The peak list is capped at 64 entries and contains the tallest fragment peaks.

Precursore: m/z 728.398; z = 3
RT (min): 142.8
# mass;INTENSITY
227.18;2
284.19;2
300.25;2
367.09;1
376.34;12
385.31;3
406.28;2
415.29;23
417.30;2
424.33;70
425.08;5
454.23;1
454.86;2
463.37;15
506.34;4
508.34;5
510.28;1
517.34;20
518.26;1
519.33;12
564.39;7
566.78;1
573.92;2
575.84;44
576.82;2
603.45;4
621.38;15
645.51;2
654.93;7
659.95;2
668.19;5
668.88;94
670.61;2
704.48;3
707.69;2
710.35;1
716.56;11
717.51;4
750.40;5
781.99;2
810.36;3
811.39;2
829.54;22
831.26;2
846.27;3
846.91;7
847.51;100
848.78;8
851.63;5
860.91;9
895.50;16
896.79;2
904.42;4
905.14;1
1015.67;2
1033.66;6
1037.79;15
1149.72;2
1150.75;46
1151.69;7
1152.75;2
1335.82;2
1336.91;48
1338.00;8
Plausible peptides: {"(tmt)-IYPTFGELWPEGTSK(tmt)": 0.99}
Modifications: a TMT 6/10/11-plex tag on the N-terminus and a TMT 6/10/11-plex tag on K15
Bonds covered: 11 of 14
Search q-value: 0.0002
From protein: V-type proton ATPase subunit (PAPYR_3653, A0ABQ8UM46)
Location: 282-296
Taxon: Paratrimastix pyriformis
Observed mass: 2182.172 Da
Explained peaks:
y1 376.34
y6++ 424.33
y2 463.37
b2 506.34
y7-H2O++ 508.34
y7++ 517.34
b7++ 519.33
y3 564.39
b8++ 575.84
y4 621.38
b9-H2O++ 659.95
b9++ 668.88
b4 704.48
y5 750.40
y6-H2O 829.54
y6 847.51
b5 851.63
b13++ 860.91
b14-H2O++ 895.50
y7 1033.66
b7 1037.79
b8 1150.75
b8 iso1 1151.69
b9 1336.91
b9 iso1 1338.00

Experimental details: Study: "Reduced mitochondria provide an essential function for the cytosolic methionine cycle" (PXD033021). This one is from Paratrimastix pyriformis. Sample conditions: material: cells; tmt channels: differential centrifugation subcellular fractions (LOPIT). Proteolysis: trypsin. Spectra were acquired by CID fragmentation; the instrument was Orbitrap Fusion. MS2 resolution: low (0.5 m/z tolerance).